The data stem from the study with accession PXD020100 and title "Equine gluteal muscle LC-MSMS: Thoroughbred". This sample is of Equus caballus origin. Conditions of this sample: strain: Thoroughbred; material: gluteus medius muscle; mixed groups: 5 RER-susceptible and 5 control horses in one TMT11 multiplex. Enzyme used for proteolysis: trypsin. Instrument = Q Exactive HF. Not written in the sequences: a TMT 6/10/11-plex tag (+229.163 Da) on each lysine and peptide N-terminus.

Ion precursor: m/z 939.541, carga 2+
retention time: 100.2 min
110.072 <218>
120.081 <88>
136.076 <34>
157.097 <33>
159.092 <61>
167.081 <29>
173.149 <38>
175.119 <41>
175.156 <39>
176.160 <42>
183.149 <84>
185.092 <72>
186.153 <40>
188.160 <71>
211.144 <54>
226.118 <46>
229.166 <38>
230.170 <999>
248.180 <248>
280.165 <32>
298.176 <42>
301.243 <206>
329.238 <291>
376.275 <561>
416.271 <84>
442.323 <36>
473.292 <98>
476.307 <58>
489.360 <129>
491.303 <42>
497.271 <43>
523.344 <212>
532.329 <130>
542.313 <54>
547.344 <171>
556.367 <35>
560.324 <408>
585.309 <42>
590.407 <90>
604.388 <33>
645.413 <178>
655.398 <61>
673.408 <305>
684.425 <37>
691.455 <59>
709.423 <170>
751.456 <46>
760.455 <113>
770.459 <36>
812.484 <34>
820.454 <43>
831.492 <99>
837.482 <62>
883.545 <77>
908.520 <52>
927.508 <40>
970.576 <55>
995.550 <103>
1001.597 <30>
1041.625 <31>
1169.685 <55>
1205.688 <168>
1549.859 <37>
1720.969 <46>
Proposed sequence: VSGSLPISAQWFK
Conf.: 0.99
Molecular formula: C83[13C]8H142N18[15N]2O22 | Share of listed intensity explained: 68% | Bonds covered: 12 of 12 | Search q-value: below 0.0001 | Protein: Titin (TTN, A0A5F5PKC5) | Protein positions: 5119-5131 | Species: Equus caballus | Neutral mass: 1877.067 Da | Residues whose order the peaks leave open: none
Interpreted peaks: 376.275 = y1; 523.344 = y2; 709.423 = y3; 837.482 = y4; 908.520 = y5; 995.550 = y6; 1205.688 = y8; 1549.859 = y12; 329.238 = b1; 416.271 = b2; 473.292 = b3; 560.324 = b4; 673.408 = b5; 770.459 = b6; 883.545 = b7; 970.576 = b8; 820.454 = y4-NH3; 542.313 = b4-H2O; 655.398 = b5-H2O; 301.243 = a1; 532.329 = a4; 645.413 = a5; 183.149 = int. LP-CO; 211.144 = int. LP; 280.165 = int. SLP-H2O; 298.176 = int. SLP; 497.271 = int. PISAQ; 120.081 = Imm-F; 159.092 = Imm-W; 230.170 = cleaved tag